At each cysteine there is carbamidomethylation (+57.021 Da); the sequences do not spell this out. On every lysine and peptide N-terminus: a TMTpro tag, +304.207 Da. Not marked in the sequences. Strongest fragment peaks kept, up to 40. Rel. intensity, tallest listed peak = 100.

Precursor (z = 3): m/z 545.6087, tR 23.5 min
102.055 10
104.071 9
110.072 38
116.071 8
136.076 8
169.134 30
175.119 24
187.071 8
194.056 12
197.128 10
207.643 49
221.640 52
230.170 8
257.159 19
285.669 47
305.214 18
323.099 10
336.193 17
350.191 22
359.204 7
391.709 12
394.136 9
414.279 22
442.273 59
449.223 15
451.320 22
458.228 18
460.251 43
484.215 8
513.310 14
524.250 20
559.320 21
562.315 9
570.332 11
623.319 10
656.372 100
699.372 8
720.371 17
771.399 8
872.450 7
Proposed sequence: HAGETDPVTTM[+15.9949]R, near certain, 99%
Modifications: oxidation on M11 | Elemental formula: C61[13C]7H112N18[15N]2O24S | Precursor error: -0.7 ppm | Intensity explained: 80% | Backbone bonds with an ion: 8 of 11 | From protein: Hydroxyacylglutathione hydrolase, mitochondrial (HAGH, Q16775) | Residues: 283-294 | Organism: Homo sapiens | Precursor neutral mass: 1633.804 Da | Specificity: one end was not made by the enzyme | Stretches of unproven order: T5-D6, T9-M11
Assignments:
- y1 +R, 175.12
- y4 +TTM[+15.9949], 524.25
- y5 +V, 623.32
- y6 +P, 720.37
- b1 +H, 442.27
- b1++, 221.64
- b2 +A, 513.31
- b2++, 257.16
- b3 +G, 570.33
- b3++, 285.67
- b4 +E, 699.37
- b4++, 350.19
- b6++ +TD, 458.23
- y3-CH4SO, 359.20
- y4-CH4SO, 460.25
- y5-CH4SO, 559.32
- y6-CH4SO, 656.37
- y7-CH4SO, 771.40
- y8-CH4SO, 872.45
- b5-H2O++, 391.71
- b6-H2O++, 449.22
- a1, 414.28
- internal PV-CO, 169.13
- internal GE, 187.07
- internal PV, 197.13
- E immonium, 102.06
- H immonium, 110.07
- cleaved tag, 305.21

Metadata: Sample species: Homo sapiens. The sample: strain: PC3; fraction: 18. Proteins were cut into peptides with trypsin. Mass spectrometer: Q Exactive. Fragmentation method: HCD.